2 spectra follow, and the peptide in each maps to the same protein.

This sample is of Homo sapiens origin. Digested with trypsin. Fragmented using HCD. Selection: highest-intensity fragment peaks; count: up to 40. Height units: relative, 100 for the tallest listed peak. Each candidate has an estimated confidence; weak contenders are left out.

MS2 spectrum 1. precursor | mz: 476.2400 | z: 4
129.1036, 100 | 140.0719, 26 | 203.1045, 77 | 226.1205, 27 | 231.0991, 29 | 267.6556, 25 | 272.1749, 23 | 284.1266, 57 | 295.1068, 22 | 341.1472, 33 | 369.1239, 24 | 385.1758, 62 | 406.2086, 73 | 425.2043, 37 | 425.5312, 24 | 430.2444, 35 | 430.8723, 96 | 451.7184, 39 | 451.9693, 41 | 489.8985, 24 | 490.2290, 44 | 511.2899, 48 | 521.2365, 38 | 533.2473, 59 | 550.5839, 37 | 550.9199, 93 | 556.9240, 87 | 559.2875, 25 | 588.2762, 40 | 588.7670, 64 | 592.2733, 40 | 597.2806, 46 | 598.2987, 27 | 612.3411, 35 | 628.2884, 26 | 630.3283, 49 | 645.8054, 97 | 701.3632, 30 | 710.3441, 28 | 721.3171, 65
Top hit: KVPADTPQDTKEADSGSR - 99%
Peak labels: 284.13 [PAD internal], 341.15 [PQD internal], 385.18 [PADT internal], 406.21 [y4], 430.87 [y12+++], 511.29 [b5], 521.24 [y5], 533.25 [y10++], 588.28 [y11-H2O++], 588.77 [y11-NH3++], 592.27 [y6], 597.28 [y11++], 612.34 [b6], 645.81 [y12++], 721.32 [y7]

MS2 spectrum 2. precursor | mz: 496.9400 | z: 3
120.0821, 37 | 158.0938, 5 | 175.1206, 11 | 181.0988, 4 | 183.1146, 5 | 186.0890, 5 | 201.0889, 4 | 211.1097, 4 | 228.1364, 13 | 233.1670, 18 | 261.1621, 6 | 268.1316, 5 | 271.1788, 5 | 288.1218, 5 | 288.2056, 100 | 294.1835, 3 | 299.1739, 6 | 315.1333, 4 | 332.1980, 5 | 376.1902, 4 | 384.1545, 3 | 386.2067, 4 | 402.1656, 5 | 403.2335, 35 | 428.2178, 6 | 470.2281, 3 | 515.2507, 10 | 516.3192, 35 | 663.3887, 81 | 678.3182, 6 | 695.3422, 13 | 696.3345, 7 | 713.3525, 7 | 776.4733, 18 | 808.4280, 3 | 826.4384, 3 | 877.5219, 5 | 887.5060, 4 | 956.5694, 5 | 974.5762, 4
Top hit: LNAESPTIFIDLR - 99%
Peak labels: 120.08 [imm F], 158.09 [y1-NH3], 175.12 [y1], 186.09 [NA internal], 201.09 [AE internal], 211.11 [b2-NH3], 228.14 [b2], 233.17 [IF-CO internal], 261.16 [IF internal], 271.18 [a3], 288.12 [AES internal], 288.21 [y2], 299.17 [b3], 315.13 [NAE internal], 332.20 [y5++], 376.19 [FID internal], 386.21 [y3-NH3], 402.17 [NAES internal], 403.23 [y3], 428.22 [b4], 515.25 [b5], 516.32 [y4], 663.39 [y5], 695.34 [b7-H2O], 713.35 [b7], 776.47 [y6], 808.43 [b8-H2O], 826.44 [b8], 877.52 [y7], 956.57 [y8-H2O], 974.58 [y8]

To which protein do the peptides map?
Dynein axonemal assembly factor 8 (DNAAF8, Q8IYS4).

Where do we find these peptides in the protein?
KVPADTPQDTKEADSGSR (331-348), LNAESPTIFIDLR (370-382).

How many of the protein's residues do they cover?
31 of 520 residues, which is 6%.